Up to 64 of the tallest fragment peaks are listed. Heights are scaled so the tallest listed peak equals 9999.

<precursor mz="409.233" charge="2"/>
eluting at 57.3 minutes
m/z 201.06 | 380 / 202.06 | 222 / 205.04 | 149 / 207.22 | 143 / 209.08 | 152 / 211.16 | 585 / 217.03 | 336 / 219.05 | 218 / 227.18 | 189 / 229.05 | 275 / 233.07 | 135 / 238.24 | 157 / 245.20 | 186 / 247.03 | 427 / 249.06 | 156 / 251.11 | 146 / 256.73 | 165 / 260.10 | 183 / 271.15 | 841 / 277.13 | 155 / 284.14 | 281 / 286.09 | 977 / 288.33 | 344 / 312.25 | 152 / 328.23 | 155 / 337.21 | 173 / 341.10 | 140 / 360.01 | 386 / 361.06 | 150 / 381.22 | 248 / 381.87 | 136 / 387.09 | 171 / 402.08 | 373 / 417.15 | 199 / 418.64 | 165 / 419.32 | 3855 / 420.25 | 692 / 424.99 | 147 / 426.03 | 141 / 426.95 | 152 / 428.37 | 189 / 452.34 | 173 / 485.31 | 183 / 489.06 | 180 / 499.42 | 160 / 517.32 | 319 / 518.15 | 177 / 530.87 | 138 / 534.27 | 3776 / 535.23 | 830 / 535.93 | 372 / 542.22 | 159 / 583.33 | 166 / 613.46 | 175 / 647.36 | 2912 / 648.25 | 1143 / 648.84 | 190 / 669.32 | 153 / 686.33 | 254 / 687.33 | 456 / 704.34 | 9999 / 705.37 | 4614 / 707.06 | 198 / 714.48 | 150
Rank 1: LGLDMLR [confident]
PTMs: none; Molecular formula: C35H64N10O10S; Calculated monoisotopic mass: 816.4528 Da; Matched intensity: 74%; Backbone bonds with an ion: 5 of 6; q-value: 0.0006; Neutral mass: 816.451 Da
Matched peaks:
  288.33 y2 +LR
  419.32 y3 +M
  534.27 y4 +D
  647.36 y5 +L
  704.34 y6 +G
  284.14 b3 +LGL
  271.15 y2-NH3
  517.32 y4-NH3
  686.33 y6-H2O
  687.33 y6-NH3
  381.22 b4-H2O
  420.25 y3 isotope
  535.23 y4 isotope
  648.25 y5 isotope
  705.37 y6 isotope

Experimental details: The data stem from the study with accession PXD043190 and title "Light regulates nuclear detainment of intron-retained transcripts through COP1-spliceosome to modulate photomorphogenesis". organism=Arabidopsis thaliana. Proteins were subjected to digestion with trypsin. Spectra from Orbitrap Fusion, fragmentation method HCD. Fragment m/z values are accurate only to about 0.5.